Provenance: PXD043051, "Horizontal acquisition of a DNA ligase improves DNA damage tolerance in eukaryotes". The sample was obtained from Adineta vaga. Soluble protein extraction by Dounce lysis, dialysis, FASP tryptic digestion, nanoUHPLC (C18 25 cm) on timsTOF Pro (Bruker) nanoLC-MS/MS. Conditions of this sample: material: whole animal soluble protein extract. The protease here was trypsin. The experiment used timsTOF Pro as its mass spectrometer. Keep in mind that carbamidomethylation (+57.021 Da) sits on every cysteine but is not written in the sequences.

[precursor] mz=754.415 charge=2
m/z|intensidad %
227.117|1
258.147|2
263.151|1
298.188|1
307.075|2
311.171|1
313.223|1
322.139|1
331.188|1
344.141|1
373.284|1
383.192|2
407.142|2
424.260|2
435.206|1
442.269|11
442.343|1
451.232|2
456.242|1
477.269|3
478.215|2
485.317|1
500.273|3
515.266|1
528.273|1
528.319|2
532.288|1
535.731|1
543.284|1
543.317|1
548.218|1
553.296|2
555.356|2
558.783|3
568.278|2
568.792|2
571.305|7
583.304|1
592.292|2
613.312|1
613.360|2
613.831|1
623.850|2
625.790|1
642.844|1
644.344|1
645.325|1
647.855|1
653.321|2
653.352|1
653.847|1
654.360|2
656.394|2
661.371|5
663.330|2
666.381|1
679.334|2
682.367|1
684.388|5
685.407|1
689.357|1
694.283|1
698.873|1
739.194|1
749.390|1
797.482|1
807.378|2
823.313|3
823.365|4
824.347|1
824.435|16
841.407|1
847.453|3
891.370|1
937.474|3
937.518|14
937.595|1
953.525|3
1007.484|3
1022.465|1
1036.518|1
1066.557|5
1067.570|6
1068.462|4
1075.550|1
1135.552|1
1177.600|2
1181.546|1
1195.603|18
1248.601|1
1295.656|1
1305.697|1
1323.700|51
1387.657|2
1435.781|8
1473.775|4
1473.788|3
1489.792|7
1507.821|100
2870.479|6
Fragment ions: 313.223: b3+; 373.284: y3+; 424.260: b4-H2O+; 442.269: b4+; 500.273: int(LKEE); 515.266: int(CQLI); 543.317: a5+; 553.296: b5-H2O+; 568.278: b9++; 571.305: b5+; 644.344: y5-NH3+; 653.352: y10-H2O++; 653.847: y10-NH3++; 656.394: a6+; 661.371: y5+; 666.381: b6-H2O+; 684.388: b6+; 824.435: y6+; 847.453: b7+; 937.518: y7+; 1007.484: b8+; 1066.557: y8+; 1135.552: b9+; 1177.600: y9-H2O+; 1195.603: y9+; 1305.697: y10-H2O+; 1323.700: y10+; 1507.821: p+
Candidates, best first:
* ALKEELYCQLIK (confidence 99%)
Mods: only the fixed ones
Elemental formula: C68H114N16O20S
Calculated mass: 1506.8116 Da
Explained intensity: 65%
Cleavages seen: 8 of 11
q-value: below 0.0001
Residues whose order the peaks leave open: A1-L2, L10-K12